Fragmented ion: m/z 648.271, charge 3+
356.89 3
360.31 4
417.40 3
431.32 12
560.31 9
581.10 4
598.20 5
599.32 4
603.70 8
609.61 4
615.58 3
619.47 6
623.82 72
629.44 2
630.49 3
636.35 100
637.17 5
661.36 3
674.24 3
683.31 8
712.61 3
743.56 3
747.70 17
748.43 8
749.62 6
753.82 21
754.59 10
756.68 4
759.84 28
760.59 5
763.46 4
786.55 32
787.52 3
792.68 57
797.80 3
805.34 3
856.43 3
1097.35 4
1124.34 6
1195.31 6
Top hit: ALLEGGS(ph)DDEGASTEAQGR
How sure: fairly high, 90%
Calculated monoisotopic mass: 1941.7953 Da; Matched intensity: 29%; Backbone bonds with an ion: 7 of 18; Observed mass: 1941.791 Da
Labelled peaks: {"360.31": "y3", "431.32": "y4", "560.31": "y5", "598.20": "b12²⁺", "661.36": "y6", "683.31": "b14-H2O²⁺", "743.56": "b16-H3PO4²⁺", "747.70": "b15-H2O²⁺", "748.43": "y7", "792.68": "b16²⁺", "805.34": "b8-H2O", "856.43": "b17²⁺", "1124.34": "b11", "1195.31": "b12"}

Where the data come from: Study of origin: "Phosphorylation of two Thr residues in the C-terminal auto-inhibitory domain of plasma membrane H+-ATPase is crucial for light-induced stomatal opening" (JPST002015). organism=Arabidopsis thaliana. The sample: material: guard cell protoplasts; extract: phosphopeptides (HAMMOC enrichment). Cleaved with trypsin. Note that the instrument was LTQ Orbitrap. Fragment tolerance: 0.5 m/z.